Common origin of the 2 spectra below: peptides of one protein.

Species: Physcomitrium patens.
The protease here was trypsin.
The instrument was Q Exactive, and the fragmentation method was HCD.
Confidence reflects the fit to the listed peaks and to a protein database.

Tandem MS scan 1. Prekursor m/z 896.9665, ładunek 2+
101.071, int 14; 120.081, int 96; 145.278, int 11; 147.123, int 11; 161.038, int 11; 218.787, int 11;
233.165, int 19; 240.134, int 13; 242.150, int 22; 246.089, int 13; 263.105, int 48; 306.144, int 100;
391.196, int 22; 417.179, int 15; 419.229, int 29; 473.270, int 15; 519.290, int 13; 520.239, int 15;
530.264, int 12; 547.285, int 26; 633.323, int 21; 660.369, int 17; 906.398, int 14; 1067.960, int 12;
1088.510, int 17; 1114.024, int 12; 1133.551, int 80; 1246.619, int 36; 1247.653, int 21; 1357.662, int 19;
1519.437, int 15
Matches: {"TGFIQIGTDGGLLEKPM(ox)": 0.99}
Fragment annotation:
306.14 → b3
120.08 → imm F
1133.55 → y11
263.11 → y2
1246.62 → y12
419.23 → b4
547.29 → b5
242.15 → internal IQ
391.20 → y3
633.32 → y5
1357.66 → y13-NH3
660.37 → b6
520.24 → y4
101.07 → imm Q
519.29 → a5
530.26 → b5-NH3

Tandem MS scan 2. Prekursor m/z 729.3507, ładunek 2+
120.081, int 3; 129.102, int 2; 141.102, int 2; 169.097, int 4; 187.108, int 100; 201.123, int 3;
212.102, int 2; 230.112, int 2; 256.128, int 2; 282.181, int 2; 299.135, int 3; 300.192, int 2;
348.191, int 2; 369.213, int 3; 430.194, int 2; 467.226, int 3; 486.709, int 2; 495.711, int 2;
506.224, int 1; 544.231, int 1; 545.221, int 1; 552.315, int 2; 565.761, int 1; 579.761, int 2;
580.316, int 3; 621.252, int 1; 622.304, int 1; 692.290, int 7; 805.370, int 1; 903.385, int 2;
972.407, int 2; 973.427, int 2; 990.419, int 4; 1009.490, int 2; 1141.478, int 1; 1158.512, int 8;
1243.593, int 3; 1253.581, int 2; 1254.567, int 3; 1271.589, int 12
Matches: {"FDKDDAPNSPAIPA": 0.99}
Fragment annotation:
187.11 → y2
1271.59 → b12
1158.51 → b11
692.29 → b6
169.10 → y2-H2O
990.42 → b9
120.08 → imm F
467.23 → internal PNSPA
369.21 → internal SPAI
299.14 → internal PNS
1254.57 → b12-NH3
1243.59 → a12
212.10 → internal PN
282.18 → y3-H2O
300.19 → y3
1253.58 → b12-H2O
495.71 → b9^2
256.13 → internal SPA
972.41 → b9-H2O
430.19 → internal KDDA
903.39 → b8
486.71 → b9-H2O^2
579.76 → b11^2
544.23 → b10^2
506.22 → b4
1141.48 → b11-NH3
621.25 → b5

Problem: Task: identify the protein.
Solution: Plastocyanin-like domain-containing protein (LOC112273318, A0A2K1IW34).

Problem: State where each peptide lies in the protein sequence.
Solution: TGFIQIGTDGGLLEKPM (311-327), FDKDDAPNSPAIPA (387-400).

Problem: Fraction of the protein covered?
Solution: 5%, that is 31 of 581 residues.